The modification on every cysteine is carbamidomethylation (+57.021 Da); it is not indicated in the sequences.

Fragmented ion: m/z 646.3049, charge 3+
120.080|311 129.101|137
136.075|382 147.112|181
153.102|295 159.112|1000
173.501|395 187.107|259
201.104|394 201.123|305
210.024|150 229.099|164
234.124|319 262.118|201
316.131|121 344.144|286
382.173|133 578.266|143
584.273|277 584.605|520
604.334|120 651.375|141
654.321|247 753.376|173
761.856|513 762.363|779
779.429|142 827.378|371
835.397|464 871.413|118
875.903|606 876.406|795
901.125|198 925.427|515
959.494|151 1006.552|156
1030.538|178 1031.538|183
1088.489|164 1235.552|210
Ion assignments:
| m/z | ion |
|---|---|
| 147.112 | y1 |
| 604.334 | y6 |
| 925.427 | y9 |
| 1088.489 | y10 |
| 1235.552 | y11 |
| 761.856 | y14++ |
| 827.378 | y15++ |
| 875.903 | y16++ |
| 584.273 | y16+++ |
| 187.107 | b2 |
| 129.101 | y1-H2O |
| 159.112 | a2 |
| 316.131 | int(PMS) |
| 120.080 | immonium F |
| 136.075 | immonium Y |
| 584.605 | y16+++ M+1 |
| 762.363 | y14++ M+1 |
| 876.406 | y16++ M+1 |
Hits:
* SVPMSTVFYPSDGVATEK with a sodium ion in place of a proton (+21.982 Da); the site is not settled | tentative, 40%

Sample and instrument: The biological source of the sample is Mus musculus. Digestion enzyme: trypsin. Instrument = Orbitrap Fusion Lumos; fragmentation = HCD.